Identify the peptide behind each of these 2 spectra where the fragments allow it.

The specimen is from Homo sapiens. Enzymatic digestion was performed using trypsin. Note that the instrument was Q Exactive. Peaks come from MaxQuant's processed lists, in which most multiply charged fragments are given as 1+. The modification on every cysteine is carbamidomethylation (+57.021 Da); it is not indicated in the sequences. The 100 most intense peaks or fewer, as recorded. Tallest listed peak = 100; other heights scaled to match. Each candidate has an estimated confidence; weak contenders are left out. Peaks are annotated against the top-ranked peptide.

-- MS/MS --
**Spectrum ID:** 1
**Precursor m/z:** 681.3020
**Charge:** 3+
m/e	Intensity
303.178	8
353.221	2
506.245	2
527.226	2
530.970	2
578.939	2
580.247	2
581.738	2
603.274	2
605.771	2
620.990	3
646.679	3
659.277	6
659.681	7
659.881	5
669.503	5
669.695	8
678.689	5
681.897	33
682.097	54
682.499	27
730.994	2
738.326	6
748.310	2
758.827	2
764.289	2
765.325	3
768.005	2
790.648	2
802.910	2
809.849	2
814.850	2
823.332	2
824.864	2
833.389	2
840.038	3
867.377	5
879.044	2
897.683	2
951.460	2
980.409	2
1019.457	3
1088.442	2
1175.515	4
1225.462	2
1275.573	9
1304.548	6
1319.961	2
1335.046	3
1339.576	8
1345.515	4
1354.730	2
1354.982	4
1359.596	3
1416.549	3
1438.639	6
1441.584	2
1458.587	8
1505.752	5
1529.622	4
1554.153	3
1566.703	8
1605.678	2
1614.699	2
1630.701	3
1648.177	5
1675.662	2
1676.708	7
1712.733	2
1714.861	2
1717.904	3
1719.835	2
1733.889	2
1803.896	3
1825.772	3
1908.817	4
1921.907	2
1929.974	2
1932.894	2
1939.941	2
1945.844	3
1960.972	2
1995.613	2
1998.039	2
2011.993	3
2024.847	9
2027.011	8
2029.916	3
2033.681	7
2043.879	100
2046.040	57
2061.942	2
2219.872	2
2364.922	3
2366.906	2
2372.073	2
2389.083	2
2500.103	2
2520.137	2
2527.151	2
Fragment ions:
y4	506.245
y6	738.326
y7	867.377
y12^2	758.827
b10	1175.515
b11	1304.548
Ranking:
1. PGQQDKDMFQETMEAMR	doubtful

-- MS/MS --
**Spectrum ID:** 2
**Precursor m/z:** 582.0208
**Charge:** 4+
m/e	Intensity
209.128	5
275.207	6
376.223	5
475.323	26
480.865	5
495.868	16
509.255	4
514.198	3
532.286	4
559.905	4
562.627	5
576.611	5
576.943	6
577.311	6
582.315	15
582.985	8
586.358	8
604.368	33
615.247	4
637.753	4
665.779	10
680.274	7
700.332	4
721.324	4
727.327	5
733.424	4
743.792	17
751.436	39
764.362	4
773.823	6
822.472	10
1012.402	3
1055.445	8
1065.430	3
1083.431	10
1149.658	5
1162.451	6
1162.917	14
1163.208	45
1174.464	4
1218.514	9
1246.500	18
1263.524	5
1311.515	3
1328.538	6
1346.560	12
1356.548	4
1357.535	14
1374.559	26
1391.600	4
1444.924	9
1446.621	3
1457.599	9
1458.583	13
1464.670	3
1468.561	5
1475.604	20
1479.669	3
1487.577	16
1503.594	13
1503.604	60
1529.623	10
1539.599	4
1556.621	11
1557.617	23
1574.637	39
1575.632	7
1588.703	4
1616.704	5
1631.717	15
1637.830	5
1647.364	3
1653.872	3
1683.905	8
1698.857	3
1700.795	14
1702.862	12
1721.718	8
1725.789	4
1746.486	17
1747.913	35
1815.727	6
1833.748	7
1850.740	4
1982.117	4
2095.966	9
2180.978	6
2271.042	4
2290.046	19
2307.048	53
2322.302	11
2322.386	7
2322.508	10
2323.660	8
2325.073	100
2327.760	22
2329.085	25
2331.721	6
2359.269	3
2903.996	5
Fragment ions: no assignments
Ranking: unidentified